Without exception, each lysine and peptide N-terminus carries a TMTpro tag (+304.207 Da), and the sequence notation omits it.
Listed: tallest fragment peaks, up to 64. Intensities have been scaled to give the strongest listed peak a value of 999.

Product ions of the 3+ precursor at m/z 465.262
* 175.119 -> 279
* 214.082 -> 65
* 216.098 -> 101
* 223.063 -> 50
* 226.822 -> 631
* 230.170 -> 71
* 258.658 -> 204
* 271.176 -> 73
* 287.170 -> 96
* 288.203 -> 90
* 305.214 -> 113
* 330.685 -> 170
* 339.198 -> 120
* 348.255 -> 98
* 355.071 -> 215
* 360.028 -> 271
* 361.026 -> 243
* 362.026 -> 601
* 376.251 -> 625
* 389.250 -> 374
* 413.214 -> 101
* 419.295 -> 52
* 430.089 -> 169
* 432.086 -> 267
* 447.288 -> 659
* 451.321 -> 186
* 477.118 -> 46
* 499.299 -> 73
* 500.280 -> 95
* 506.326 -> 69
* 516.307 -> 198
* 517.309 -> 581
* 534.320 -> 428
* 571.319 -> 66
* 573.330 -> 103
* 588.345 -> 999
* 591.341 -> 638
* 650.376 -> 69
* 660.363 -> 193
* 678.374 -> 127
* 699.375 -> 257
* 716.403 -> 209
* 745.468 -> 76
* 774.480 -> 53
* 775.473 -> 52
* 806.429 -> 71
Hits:
1. AASGSQAQTLR 99%
Calculated monoisotopic mass: 1392.7646 Da | Intensity explained: 64% | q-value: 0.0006 | Protein: L,D-TPase catalytic domain-containing protein (Bd3741, Q6MH22) | Position in protein: 89-99 | Taxon: Bdellovibrio bacteriovorus | Observed mass: 1392.764 Da | Order taken from the database: none
Ions assigned:
- y1 +R, 175.119
- y2 +L, 288.203
- y3 +T, 389.250
- y4 +Q, 517.309
- y5 +A, 588.345
- y6 +Q, 716.403
- b1 +A, 376.251
- b2 +A, 447.288
- b3 +S, 534.320
- b4 +G, 591.341
- b5 +S, 678.374
- b6 +Q, 806.429
- y2-NH3, 271.176
- y4-H2O, 499.299
- y4-NH3, 500.280
- y5-NH3, 571.319
- y6-NH3, 699.375
- b3-H2O, 516.307
- b4-H2O, 573.330
- b5-H2O, 660.363
- a1, 348.255
- a2, 419.295
- a3, 506.326
- a5, 650.376
- int SQ, 216.098
- tag ion, 305.214

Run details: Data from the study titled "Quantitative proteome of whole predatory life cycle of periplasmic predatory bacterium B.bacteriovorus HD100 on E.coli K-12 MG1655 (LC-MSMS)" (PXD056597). This sample is of Bdellovibrio bacteriovorus HD100 origin. Experimental condition: strain: HD100 and K-12 MG1655; material: cell pellet; genotype: wild type; medium: Ca/HEPES buffer. Protease used: trypsin. MS used: Orbitrap Fusion Lumos.